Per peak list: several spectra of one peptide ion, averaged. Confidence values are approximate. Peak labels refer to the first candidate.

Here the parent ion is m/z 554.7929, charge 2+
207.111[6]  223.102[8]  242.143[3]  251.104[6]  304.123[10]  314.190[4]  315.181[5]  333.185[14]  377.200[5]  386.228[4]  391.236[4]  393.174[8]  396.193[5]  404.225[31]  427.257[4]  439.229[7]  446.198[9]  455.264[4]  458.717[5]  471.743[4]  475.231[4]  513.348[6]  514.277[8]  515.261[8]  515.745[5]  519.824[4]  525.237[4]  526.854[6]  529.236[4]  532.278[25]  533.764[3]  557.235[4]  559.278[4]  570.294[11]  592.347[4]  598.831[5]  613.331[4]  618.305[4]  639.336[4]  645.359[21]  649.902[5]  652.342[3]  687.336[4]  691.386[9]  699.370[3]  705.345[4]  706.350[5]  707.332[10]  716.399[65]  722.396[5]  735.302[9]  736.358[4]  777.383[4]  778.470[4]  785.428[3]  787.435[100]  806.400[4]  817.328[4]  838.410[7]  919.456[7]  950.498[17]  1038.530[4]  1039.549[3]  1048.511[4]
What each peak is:
223.102: internal SY-CO
242.143: internal LQ
251.104: internal SY
304.123: b(3)-H2O
315.181: y(2)-H2O
333.185: y(2)
393.174: b(4)
404.225: y(3)
446.198: b(5)-H2O
514.277: y(4)-H2O
515.261: y(4)-NH3
532.278: y(4)
559.278: b(6)-H2O
645.359: y(5)
687.336: b(7)-H2O
699.370: y(6)-NH3
705.345: b(7)
716.399: y(6)
787.435: y(7)
950.498: y(8)
Top candidate: ASYAALQAWK (confidence 99%)
Modifications: none
Elemental formula: C52H77N13O14
Theoretical neutral mass: 1107.5713 Da
Share of listed intensity explained: 62%
Cleavages seen: 7 of 9
Residues whose order the peaks leave open: A1-S2, W9-K10

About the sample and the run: The sample under study is from Zea mays. The fragmentation method was CID.